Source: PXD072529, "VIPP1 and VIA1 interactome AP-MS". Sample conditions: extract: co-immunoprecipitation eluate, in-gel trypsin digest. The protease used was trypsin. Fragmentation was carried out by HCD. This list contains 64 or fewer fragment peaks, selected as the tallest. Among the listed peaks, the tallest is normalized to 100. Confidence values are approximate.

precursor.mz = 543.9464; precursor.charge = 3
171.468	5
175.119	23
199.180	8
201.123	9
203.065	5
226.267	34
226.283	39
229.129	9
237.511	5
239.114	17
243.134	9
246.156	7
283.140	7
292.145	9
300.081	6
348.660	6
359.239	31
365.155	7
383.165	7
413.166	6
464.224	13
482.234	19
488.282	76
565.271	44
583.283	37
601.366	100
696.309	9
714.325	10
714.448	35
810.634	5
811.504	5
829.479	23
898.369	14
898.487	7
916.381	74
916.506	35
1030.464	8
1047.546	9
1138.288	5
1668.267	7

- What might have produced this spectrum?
  HTGSVTMSDIIEIAR
Estimated probability: 99%
Competing matches: nothing close

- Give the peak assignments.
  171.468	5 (unassigned)
175.119	23 (y1)
199.180	8 (unassigned)
201.123	9 (int(VT))
203.065	5 (int(SD))
226.267	34 (unassigned)
226.283	39 (unassigned)
229.129	9 (y2-NH3)
237.511	5 (unassigned)
239.114	17 (b2)
243.134	9 (int(IE))
246.156	7 (y2)
283.140	7 (b6-H2O++)
292.145	9 (b6++)
300.081	6 (unassigned)
348.660	6 (b7-H2O++)
359.239	31 (y3)
365.155	7 (b4-H2O)
383.165	7 (b4)
413.166	6 (unassigned)
464.224	13 (b5-H2O)
482.234	19 (b5)
488.282	76 (y4)
565.271	44 (b6-H2O)
583.283	37 (b6)
601.366	100 (y5)
696.309	9 (b7-H2O)
714.325	10 (b7)
714.448	35 (y6)
810.634	5 (unassigned)
811.504	5 (unassigned)
829.479	23 (y7)
898.369	14 (b9-H2O)
898.487	7 (y8-H2O)
916.381	74 (b9)
916.506	35 (y8)
1030.464	8 (unassigned)
1047.546	9 (y9)
1138.288	5 (unassigned)
1668.267	7 (unassigned)

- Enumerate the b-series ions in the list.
  b2, b4, b5, b6, b7 and b9.